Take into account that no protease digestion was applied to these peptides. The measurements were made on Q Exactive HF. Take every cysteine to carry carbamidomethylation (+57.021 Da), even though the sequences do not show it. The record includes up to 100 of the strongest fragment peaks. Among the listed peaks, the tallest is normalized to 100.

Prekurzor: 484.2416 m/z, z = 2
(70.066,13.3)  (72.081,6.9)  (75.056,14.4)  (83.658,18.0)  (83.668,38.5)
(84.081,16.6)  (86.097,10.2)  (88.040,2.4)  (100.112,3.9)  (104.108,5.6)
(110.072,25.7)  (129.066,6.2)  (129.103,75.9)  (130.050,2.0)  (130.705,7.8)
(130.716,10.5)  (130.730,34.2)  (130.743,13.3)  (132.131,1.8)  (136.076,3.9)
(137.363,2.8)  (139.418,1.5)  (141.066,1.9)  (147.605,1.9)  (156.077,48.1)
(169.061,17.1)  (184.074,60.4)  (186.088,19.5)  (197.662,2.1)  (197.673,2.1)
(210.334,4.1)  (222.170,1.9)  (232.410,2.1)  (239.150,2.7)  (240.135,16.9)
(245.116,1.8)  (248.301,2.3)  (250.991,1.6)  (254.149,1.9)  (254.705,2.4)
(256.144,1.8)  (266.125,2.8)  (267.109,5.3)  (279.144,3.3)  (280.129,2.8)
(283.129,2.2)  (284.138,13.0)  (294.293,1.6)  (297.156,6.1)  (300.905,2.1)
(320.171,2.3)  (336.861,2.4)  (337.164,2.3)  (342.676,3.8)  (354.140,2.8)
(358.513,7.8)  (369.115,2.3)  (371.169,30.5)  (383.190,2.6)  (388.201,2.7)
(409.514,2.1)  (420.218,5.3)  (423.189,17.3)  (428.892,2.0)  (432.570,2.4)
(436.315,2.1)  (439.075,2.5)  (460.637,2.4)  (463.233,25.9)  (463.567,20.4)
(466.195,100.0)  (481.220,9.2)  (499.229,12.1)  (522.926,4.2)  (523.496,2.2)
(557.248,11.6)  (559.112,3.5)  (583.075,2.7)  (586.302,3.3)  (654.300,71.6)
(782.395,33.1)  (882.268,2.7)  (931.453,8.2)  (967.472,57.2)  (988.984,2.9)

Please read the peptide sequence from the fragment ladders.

Precursor at m/z 484.2416 and 2+, hence neutral mass 966.469 Da.

From a start of water plus a proton (19.018), the y ions read from the C-terminal end:
y1 156.077: +137.059 = H
y2 284.138: +128.061 = Q
y3 371.169: +87.031 = S
y4 557.248: +186.079 = W
y5 654.300: +97.052 = P
y6 782.395: +128.095 = K
Subtracting the last y ion from MH+: 185.08 = possibly A + N, or G + Q

The steps fix [185.08 Da]KPWSQH, where a mass stands for residues that they leave open.

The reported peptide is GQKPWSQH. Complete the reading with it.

Gap 185.08 -> GQ (185.080)
Its calculated mass is 966.467 Da, and the precursor gives 966.469.

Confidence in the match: confident
Annotated peaks:
70.07  imm P
84.08  imm K-NH3
110.07  imm H
156.08  y1
169.06  b2-NH3
186.09  b2
266.13  y2-H2O
267.11  y2-NH3
284.14  y2
297.16  b3-NH3
342.68  b6^2+
354.14  y3-NH3
371.17  y3
383.19  y6-NH3^2+
499.23  internal PWSQ
557.25  y4
654.30  y5
782.40  y6
967.47  prec